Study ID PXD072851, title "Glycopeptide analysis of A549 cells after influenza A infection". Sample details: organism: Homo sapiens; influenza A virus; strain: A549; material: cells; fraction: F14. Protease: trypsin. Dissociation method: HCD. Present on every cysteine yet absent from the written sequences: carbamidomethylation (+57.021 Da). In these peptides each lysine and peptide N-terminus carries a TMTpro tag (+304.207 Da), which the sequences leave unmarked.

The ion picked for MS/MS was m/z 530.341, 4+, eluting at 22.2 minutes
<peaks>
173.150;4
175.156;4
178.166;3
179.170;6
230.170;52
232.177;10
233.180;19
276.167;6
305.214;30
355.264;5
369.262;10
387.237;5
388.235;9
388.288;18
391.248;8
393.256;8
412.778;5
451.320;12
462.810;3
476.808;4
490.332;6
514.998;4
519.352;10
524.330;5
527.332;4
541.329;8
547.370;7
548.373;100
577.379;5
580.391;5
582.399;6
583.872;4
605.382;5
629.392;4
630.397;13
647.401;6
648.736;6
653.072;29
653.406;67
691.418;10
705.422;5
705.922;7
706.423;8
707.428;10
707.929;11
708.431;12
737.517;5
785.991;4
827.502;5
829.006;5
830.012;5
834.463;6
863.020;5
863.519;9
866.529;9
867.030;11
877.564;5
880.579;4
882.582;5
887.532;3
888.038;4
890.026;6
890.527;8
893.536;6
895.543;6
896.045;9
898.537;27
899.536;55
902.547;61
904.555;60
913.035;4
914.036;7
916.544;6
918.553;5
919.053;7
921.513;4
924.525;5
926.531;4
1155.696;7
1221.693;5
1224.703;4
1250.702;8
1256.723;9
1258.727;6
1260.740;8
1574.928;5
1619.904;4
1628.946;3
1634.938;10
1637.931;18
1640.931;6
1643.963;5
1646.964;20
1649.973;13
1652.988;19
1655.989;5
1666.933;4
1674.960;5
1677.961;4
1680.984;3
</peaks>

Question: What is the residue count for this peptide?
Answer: The peptide is 8 residues long.

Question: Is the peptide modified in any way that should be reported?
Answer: No modification to report.

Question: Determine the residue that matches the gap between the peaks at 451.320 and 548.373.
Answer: The observed gap, 97.053, agrees with the residue mass of proline (P), 97.053.

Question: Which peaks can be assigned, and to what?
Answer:
- 305.214: whole tag
- 369.262: b1++
- 412.778: b2++
- 451.320: y1
- 476.808: b3++
- 519.352: y4++
- 524.330: b6+++
- 541.329: b4++
- 548.373: y2
- 583.872: y5++
- 691.418: y7++
- 737.517: b1
- 785.991: b6++

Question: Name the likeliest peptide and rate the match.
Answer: KSQEGKPK - near certain

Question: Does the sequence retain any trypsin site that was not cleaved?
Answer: No cut occurred after K1, so the count is 1.

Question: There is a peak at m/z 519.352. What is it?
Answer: The peak at m/z 519.352 is assigned to y4++, which represents the last 4 residues (GKPK), charge 2+.